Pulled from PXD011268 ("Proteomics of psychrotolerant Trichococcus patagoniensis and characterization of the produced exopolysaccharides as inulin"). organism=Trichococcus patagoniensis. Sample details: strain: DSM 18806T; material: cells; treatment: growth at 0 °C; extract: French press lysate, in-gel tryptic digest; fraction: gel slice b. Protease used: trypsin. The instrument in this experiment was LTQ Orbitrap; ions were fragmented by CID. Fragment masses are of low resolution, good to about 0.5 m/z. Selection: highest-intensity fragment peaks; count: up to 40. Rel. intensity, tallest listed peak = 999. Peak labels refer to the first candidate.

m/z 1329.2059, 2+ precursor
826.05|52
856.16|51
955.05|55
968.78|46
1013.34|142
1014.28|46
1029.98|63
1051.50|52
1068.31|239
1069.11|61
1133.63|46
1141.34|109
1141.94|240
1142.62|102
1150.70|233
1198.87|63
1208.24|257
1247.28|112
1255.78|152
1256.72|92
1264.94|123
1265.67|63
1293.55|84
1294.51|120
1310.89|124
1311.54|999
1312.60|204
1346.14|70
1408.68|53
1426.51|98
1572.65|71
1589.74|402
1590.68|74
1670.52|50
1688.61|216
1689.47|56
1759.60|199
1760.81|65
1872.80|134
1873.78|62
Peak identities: 1013.34 y8+, 1014.28 y8+ isotope, 1029.98 y18++, 1051.50 b10-NH3+, 1068.31 b10+, 1141.34 y9+, 1150.70 y20++, 1208.24 y21++, 1293.55 y11-H2O+, 1294.51 y11-NH3+, 1311.54 y11+, 1312.60 y11+ isotope, 1408.68 y12-H2O+, 1426.51 y12+, 1572.65 y13-NH3+, 1589.74 y13+, 1590.68 y13+ isotope, 1670.52 y14-H2O+, 1688.61 y14+, 1689.47 y14+ isotope, 1759.60 y15+, 1872.80 y16+, 1873.78 y16+ isotope
Proposed sequence: IEDQLGELAVYDGLKSFYNLKNK, probability 99%
Modified residues: none; Molecular formula: C121H189N29O38; Calculated monoisotopic mass: 2656.3748 Da; Intensity explained: 72%; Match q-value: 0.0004; Protein: Enolase (eno, A0A2T5IN80); Residues: 410-432; Neutral mass: 2656.397 Da; Order taken from the database: I1-E2, Q4-L5, G6-E7, G13-L14, S16-K23